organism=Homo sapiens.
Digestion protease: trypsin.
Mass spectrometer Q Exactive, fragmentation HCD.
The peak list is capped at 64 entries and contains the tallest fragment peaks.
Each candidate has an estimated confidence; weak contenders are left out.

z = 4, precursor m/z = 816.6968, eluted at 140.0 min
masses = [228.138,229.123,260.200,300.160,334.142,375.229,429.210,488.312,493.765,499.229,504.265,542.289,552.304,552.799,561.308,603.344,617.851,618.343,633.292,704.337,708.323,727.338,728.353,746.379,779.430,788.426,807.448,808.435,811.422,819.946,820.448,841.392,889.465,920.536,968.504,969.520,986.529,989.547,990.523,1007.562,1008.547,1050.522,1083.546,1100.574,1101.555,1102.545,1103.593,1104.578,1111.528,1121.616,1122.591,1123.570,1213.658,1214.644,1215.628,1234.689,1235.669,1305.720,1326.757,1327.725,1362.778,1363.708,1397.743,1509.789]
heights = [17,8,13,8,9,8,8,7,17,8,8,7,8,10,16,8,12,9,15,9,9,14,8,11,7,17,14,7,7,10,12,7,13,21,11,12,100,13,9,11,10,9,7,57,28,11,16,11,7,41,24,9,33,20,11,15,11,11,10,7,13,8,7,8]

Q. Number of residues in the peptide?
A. Residue count: 30.

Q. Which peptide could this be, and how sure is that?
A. LNLIHSEISNLAGFEVEAIINPTNADIDLK, 99%

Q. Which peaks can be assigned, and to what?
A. [(228.138, "b2"), (229.123, "EV internal"), (260.200, "y2"), (300.160, "VEA internal"), (334.142, "GFE internal"), (375.229, "y3"), (488.312, "y4"), (493.765, "y9++"), (552.304, "b10-H2O++"), (552.799, "b10-NH3++"), (561.308, "b10++"), (603.344, "y5"), (617.851, "b11++"), (788.426, "y7"), (807.448, "b7"), (811.422, "b15-NH3++"), (819.946, "b15++"), (820.448, "b15++ isotope"), (889.465, "y8"), (920.536, "b8"), (968.504, "y9-H2O"), (969.520, "b18++"), (986.529, "y9"), (989.547, "b9-H2O"), (990.523, "b9-NH3"), (1007.562, "b9"), (1083.546, "y10-NH3"), (1100.574, "y10"), (1103.593, "b10-H2O"), (1104.578, "b10-NH3"), (1121.616, "b10"), (1213.658, "y11"), (1234.689, "b11"), (1305.720, "b12"), (1326.757, "y12"), (1362.778, "b13"), (1509.789, "y14-NH3")]

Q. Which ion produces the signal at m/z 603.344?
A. The ion observed at m/z 603.344 is y5. It represents the last 5 residues (DIDLK), charge 1+.

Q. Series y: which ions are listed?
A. y2, y3, y4, y5, y7, y8, y9, y10, y11 and y12.